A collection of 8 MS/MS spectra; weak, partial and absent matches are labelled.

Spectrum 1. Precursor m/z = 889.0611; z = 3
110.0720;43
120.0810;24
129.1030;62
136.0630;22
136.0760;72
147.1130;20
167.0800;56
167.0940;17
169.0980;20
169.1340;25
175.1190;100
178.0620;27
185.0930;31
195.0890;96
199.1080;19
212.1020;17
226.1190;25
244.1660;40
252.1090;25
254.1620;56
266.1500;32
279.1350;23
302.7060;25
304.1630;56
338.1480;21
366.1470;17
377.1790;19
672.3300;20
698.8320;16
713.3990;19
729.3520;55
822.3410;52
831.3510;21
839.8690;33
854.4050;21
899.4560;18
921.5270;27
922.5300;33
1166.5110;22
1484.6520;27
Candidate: RPS(+79.97)DLGGNAYGTPN(+0.98)GGGNGIGPGVDER (prob. 40%); alternatively RPS(+79.97)DLGGNAYGTPNGGGN(+0.98)GIGPGVDER (prob. 40%); alternatively other (prob. 20%)
Peak labels (top candidate): 136.08 is imm(Y), 175.12 is y1, 212.10 is internal GPG, 254.16 is b2, 279.14 is y5-H2O++, 304.16 is y2, 672.33 is y6, 698.83 is y15++, 729.35 is y7, 899.46 is y9

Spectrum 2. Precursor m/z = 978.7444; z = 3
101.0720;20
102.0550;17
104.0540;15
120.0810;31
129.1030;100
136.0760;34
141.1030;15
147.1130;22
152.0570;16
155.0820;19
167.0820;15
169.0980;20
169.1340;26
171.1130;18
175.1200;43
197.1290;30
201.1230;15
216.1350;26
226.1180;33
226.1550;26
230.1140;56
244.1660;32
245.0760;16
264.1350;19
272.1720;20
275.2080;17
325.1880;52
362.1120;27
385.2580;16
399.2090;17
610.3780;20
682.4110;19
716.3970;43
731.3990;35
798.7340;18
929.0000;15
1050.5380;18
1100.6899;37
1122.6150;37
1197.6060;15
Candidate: SKTAVS(+79.97)EDEDVEMADASDEQPQTDKK picked at isotope +1 (prob. 20%); alternatively SKT(+79.97)AVSEDEDVEMADASDEQPQTDKK picked at isotope +1 (prob. 15%); alternatively SKTAVSEDEDVEMADAS(+79.97)DEQPQTDKK picked at isotope +1 (prob. 15%); alternatively S(+79.97)KTAVSEDEDVEMADASDEQPQTDKK picked at isotope +1 (prob. 10%); alternatively other (prob. 40%)
Peak labels (top candidate): 101.07 is imm(Q), 102.06 is imm(E), 104.05 is imm(M), 129.10 is y1-H2O, 147.11 is y1, 216.14 is b2, 275.21 is y2, 716.40 is y6

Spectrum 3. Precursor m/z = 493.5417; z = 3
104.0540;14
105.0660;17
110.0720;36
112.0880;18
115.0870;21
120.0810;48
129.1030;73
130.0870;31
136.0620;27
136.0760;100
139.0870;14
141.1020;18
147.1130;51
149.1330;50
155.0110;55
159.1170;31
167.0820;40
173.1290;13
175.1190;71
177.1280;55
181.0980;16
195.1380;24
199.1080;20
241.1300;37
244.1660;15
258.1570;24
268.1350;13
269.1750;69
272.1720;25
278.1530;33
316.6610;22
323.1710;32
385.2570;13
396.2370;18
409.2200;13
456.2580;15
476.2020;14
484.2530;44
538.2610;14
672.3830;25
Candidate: TRPEYGS(+79.97)DVDMK picked at isotope +1 (prob. 45%); alternatively TRPEY(+79.97)GSDVDMK picked at isotope +1 (prob. 30%); alternatively other (prob. 25%)
Peak labels (top candidate): 104.05 is imm(M), 112.09 is imm(R-NH3), 129.10 is y1-H2O, 130.09 is y1-NH3, 136.08 is imm(Y), 147.11 is y1, 241.13 is b2-NH3, 258.16 is b2, 278.15 is y2, 456.26 is a4, 484.25 is b4

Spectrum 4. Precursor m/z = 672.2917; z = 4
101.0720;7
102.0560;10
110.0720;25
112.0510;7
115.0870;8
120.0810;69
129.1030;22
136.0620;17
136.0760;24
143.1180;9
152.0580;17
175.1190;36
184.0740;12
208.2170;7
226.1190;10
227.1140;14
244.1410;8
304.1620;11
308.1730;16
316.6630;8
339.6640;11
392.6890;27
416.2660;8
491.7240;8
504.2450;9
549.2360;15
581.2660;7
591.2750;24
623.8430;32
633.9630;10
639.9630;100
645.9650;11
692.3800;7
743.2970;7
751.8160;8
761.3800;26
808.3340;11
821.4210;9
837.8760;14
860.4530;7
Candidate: AVHVDS(+79.97)NGSGHDPDDELVGLSAEER picked at isotope +1 (prob. 45%); alternatively AVHVDSNGS(+79.97)GHDPDDELVGLSAEER picked at isotope +1 (prob. 40%)
Peak labels (top candidate): 102.06 is imm(E), 110.07 is imm(H), 143.12 is a2, 175.12 is y1, 304.16 is y2, 308.17 is b3, 504.25 is y4, 591.28 is y5, 761.38 is y7, 860.45 is y8

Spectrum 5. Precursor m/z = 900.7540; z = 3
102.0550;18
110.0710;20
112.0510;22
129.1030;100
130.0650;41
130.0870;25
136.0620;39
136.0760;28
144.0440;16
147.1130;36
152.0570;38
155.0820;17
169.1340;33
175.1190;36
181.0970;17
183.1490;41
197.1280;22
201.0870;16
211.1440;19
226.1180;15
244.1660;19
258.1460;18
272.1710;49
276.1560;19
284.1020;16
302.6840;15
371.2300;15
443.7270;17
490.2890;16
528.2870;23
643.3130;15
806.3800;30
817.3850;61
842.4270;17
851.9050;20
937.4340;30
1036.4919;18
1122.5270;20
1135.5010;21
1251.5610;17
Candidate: LKELGTNATET(+79.97)PIEGEEESTTLEK picked at isotope +1 (prob. 65%); alternatively LKELGT(+79.97)NATETPIEGEEESTTLEK picked at isotope +1 (prob. 10%); alternatively LKELGTNAT(+79.97)ETPIEGEEESTTLEK picked at isotope +1 (prob. 10%); alternatively other (prob. 15%)
Peak labels (top candidate): 102.06 is imm(E), 129.10 is y1-H2O, 130.09 is y1-NH3, 147.11 is y1, 258.15 is y2-H2O, 276.16 is y2, 371.23 is b3, 490.29 is y4, 1122.53 is y10, 1251.56 is y11

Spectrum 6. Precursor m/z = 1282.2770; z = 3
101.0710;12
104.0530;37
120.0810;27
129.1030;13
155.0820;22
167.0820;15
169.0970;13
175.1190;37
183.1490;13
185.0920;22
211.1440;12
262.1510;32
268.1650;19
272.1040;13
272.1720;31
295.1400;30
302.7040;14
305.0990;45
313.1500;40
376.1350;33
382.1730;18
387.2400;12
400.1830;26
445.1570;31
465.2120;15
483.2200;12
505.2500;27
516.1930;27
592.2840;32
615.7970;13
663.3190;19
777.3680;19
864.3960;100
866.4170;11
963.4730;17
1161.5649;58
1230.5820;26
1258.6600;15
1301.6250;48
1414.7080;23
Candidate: GPLFGPSGINTSNNGAFSPSQSTLLAS(+79.97)PTVSNASGWSR picked at isotope +1 (prob. 65%); alternatively GPLFGPSGINTSNN(+0.98)GAFSPSQSTLLAS(+79.97)PTVSNASGWSR (prob. 15%); alternatively other (prob. 20%)
Peak labels (top candidate): 101.07 is imm(Q), 120.08 is imm(F), 155.08 is b2, 167.08 is internal PS-H2O, 175.12 is y1, 183.15 is internal PL-CO, 185.09 is internal PS, 211.14 is internal PL, 262.15 is y2, 268.17 is b3, 295.14 is internal PSQ-H2O, 313.15 is internal PSQ, 400.18 is internal SPSQ, 465.21 is internal LLAS(+79.97), 505.25 is y4, 592.28 is y5, 615.80 is y12-H3PO4++, 663.32 is y6, 777.37 is y7, 864.40 is y8, 963.47 is y9, 1161.56 is y11, 1230.58 is y12-H3PO4, 1414.71 is y14-H3PO4

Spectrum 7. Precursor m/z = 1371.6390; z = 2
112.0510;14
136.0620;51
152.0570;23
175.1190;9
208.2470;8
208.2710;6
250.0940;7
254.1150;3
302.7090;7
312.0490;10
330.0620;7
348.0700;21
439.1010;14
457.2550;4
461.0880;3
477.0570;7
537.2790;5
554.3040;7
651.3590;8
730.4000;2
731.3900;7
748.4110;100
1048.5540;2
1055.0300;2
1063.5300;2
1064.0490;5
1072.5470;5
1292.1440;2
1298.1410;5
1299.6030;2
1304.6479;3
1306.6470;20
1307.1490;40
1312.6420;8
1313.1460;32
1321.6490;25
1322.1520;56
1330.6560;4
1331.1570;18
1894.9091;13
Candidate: ASSPSSPPAGGSTGVSSARPSS(+79.97)PPPPGGAR picked at isotope +2 (prob. 25%); alternatively ASS(+79.97)PSSPPAGGSTGVSSARPSSPPPPGGAR picked at isotope +2 (prob. 10%); alternatively ASSPSS(+79.97)PPAGGSTGVSSARPSSPPPPGGAR picked at isotope +2 (prob. 5%); alternatively ASSPS(+79.97)SPPAGGSTGVSSARPSSPPPPGGAR picked at isotope +2 (prob. 5%); alternatively other (prob. 55%)
Peak labels (top candidate): 175.12 is y1, 457.26 is y5, 537.28 is y6-NH3, 554.30 is y6, 651.36 is y7, 731.39 is y8-NH3, 748.41 is y8, 1321.65 is p-H3PO4++, 1322.15 is p-H3PO4++ M+1

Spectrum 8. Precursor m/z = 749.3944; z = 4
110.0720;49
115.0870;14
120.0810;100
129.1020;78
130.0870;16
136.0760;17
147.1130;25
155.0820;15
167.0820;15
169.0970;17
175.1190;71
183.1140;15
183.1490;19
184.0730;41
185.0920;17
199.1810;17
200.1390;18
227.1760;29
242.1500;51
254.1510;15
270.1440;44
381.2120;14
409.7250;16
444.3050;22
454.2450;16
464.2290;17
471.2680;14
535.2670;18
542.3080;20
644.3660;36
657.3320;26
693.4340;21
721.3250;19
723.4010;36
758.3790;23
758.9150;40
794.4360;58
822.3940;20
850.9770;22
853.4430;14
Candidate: SS(+79.97)IPPSVLSATTAIAAGTPGVYKPSDLRR picked at isotope +2 (prob. 40%); alternatively S(+79.97)SIPPSVLSATTAIAAGTPGVYKPSDLRR picked at isotope +2 (prob. 30%); alternatively SSIPPS(+79.97)VLSATTAIAAGTPGVYKPSDLRR picked at isotope +2 (prob. 10%); alternatively SSIPPSVLS(+79.97)ATTAIAAGTPGVYKPSDLRR picked at isotope +2 (prob. 5%); alternatively other (prob. 15%)
Peak labels (top candidate): 136.08 is imm(Y), 175.12 is y1, 254.15 is internal PGV, 270.14 is b3-H3PO4, 381.21 is internal PPSV, 444.31 is y3, 542.31 is y4-NH3, 644.37 is y11++, 723.40 is y13++, 758.92 is y14++, 794.44 is y15++, 850.98 is y16++

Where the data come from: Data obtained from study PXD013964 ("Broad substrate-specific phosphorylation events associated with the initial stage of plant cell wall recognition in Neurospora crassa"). Source organism: Neurospora crassa. The protein sample was treated with trypsin for digestion. Instrument of acquisition: Q Exactive.